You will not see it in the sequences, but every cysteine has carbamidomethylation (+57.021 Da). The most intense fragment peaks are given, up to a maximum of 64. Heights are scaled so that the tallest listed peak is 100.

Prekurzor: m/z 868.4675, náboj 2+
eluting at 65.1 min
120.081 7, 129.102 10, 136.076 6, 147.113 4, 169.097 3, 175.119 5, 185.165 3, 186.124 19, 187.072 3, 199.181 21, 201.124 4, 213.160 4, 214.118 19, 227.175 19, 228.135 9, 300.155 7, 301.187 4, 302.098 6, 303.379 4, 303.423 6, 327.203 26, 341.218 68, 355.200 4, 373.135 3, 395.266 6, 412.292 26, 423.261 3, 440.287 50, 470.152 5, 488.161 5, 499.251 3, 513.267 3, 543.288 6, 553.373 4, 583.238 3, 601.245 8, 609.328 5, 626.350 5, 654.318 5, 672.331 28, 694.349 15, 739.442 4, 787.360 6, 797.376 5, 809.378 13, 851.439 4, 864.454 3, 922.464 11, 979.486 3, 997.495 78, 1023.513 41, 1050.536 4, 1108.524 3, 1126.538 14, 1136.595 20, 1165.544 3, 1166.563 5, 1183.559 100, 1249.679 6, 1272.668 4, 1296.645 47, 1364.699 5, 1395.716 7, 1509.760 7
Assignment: IINVIGEPIDERGPVD - 0.99
Theoretical neutral mass: 1734.9152 Da
Precursor mass error: +3.0 ppm
Matched intensity: 71%
Backbone bonds with an ion: 9 of 15
Protein's organism: Stylophora pistillata
Precursor neutral mass: 1734.920 Da
Cleavage: one end was not made by the enzyme
Stretches of unproven order: P8-I9, R12-D16
Assigned peaks: y5 (543.29), y6 (672.33), y7 (787.36), y9 (997.50), y9 2+ (499.25), y10 (1126.54), y11 (1183.56), y12 (1296.65), y13 (1395.72), y14 (1509.76), b2 (227.18), b3 (341.22), b4 (440.29), b5 (553.37), b7 (739.44), y6-H2O (654.32), y9-H2O (979.49), y10-H2O (1108.52), y11-H2O (1165.54), b4-NH3 (423.26), a2 (199.18), a4 (412.29), int VI-CO (185.17), int NV-CO (186.12), int GE (187.07), int VI (213.16), int NV (214.12), int IN (228.14), int IGE (300.16), int INV (327.20)

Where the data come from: The peptides come from proteins digested with trypsin. Acquired with HCD fragmentation.